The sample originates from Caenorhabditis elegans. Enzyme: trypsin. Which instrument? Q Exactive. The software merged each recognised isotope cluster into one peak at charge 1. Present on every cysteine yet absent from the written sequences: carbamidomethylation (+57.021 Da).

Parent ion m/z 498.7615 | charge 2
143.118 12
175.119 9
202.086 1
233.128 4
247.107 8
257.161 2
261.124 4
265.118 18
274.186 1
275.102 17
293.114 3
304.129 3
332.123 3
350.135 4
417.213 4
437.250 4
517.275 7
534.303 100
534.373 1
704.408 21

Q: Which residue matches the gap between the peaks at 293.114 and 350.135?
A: Delta = 57.021; match: glycine (G) (residue mass 57.021).

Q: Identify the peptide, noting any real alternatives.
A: EYGIPYVR (very strong, 99%)

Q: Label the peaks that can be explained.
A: {"y1": 175.12, "int. PY-CO": 233.13, "y2-NH3": 257.16, "int. PY": 261.12, "a2": 265.12, "y2": 274.19, "b2-H2O": 275.10, "b2": 293.11, "b3-H2O": 332.12, "b3": 350.14, "y3": 437.25, "y4-NH3": 517.28, "y4": 534.30, "y6": 704.41}